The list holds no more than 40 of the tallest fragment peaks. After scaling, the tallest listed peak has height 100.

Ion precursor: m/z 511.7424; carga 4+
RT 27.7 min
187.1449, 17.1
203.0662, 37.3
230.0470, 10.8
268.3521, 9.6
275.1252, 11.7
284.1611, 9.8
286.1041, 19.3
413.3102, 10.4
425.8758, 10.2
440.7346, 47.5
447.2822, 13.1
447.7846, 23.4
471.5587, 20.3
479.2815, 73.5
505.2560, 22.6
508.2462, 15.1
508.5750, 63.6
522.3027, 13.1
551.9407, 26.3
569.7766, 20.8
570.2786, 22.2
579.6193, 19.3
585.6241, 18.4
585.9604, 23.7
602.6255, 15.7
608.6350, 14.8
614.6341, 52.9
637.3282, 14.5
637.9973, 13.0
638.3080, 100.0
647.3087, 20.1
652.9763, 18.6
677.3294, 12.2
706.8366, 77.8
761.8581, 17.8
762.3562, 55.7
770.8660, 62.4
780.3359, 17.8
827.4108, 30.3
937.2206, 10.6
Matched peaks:
  203.0662 b2
  275.1252 int. HH
  425.8758 y10 3+
  440.7346 y7 2+
  471.5587 y11 3+
  505.2560 y8 2+
  522.3027 y4
  551.9407 y13 3+
  569.7766 y9 2+
  570.2786 y9 2+ isotope
  585.6241 y14 3+
  585.9604 y14 3+ isotope
  614.6341 y15 3+
  637.3282 y5
  638.3080 y10 2+
  652.9763 y16 3+
  706.8366 y11 2+
  761.8581 y12-H2O 2+
  762.3562 y12-NH3 2+
  770.8660 y12 2+
  827.4108 y13 2+
Top hit: SDSTIQHHEESRDVTFR
P(correct): 99%
Chemical formula: C84H130N28O32
Calculated monoisotopic mass: 2042.9406 Da
Precursor error: -0.0 ppm
Bond coverage: 12 of 16
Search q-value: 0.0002
Species: Chlorobaculum tepidum
Measured neutral mass: 2042.940 Da

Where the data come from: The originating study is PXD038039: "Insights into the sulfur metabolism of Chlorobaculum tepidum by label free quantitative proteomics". Sample species: Chlorobaculum tepidum TLS. The enzyme used for digestion was trypsin. The spectra were recorded with HCD fragmentation.